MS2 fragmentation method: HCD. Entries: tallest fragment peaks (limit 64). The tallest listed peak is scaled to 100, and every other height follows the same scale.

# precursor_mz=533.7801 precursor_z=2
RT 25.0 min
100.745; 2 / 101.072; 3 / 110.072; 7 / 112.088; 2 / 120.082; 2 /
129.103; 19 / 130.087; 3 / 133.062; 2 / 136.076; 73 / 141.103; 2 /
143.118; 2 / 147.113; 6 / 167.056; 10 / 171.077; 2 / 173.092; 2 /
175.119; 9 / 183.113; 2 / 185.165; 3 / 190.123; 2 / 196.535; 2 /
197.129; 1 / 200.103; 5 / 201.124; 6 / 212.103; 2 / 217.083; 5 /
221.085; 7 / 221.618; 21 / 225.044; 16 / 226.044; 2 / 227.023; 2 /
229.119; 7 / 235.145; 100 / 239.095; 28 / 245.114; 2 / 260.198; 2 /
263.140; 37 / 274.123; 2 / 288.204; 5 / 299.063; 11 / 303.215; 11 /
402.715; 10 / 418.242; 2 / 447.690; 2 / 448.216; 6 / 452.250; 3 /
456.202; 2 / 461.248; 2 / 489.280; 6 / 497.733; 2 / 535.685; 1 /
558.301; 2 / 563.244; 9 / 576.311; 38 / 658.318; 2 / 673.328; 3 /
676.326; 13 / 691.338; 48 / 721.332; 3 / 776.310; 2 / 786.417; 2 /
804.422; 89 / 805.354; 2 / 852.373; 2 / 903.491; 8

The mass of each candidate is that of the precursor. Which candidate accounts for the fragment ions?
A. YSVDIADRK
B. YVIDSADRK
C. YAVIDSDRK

YVIDSADRK, choice B. Matched b and y ions per candidate: 6 for A, 11 for B and 5 for C.

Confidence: confident
Peak annotations: 147.113 = y1, 303.215 = y2, 418.242 = y3, 489.280 = y4, 576.311 = y5, 691.338 = y6, 804.422 = y7, 402.715 = y7(2+), 903.491 = y8, 452.250 = y8(2+), 263.140 = b2, 129.103 = y1-H2O, 130.087 = y1-NH3, 558.301 = y5-H2O, 673.328 = y6-H2O, 786.417 = y7-H2O, 235.145 = a2, 201.124 = int ID-CO, 229.119 = int ID, 112.088 = imm R-NH3, 136.076 = imm Y